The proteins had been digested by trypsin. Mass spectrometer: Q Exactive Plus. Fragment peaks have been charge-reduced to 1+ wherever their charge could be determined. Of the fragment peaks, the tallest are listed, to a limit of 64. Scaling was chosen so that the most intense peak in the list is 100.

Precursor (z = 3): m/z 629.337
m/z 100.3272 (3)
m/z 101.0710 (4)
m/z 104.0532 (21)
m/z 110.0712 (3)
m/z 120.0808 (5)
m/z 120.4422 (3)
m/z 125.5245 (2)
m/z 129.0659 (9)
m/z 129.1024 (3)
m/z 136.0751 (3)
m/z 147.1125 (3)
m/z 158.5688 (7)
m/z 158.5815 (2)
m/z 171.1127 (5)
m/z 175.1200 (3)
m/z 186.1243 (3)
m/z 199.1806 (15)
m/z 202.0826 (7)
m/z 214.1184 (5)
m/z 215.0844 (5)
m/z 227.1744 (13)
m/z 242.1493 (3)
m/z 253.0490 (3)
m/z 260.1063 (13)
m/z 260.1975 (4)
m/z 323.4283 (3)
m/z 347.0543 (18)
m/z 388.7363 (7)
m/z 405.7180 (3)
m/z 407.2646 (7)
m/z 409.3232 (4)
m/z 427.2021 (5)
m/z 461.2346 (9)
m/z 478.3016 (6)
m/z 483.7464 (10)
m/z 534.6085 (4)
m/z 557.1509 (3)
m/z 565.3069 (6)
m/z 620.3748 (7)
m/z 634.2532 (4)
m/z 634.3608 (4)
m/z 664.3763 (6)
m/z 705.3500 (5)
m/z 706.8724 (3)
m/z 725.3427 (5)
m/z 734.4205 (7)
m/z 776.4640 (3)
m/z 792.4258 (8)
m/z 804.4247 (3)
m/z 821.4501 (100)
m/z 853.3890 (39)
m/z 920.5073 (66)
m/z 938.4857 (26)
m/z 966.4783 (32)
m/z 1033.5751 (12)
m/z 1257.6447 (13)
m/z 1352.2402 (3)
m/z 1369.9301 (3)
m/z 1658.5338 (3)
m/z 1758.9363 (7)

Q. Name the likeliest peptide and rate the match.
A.
1) GAMITHQNIVSNAAAFLK (confidence 99%)

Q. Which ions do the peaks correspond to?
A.
a2	101.07
imm(M)	104.05
imm(H)	110.07
imm(F)	120.08
b2	129.07
y1-H2O	129.10
y1	147.11
internal SN	202.08
internal AAA	214.12
b3	260.11
y2	260.20
y3	407.26
b8++	427.20
y4	478.30
b9++	483.75
y6	620.37
y7	734.42
y8-NH3	804.42
y8	821.45
b8	853.39
y9	920.51
a9	938.49
b9	966.48

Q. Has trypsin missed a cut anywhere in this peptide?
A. No missed sites.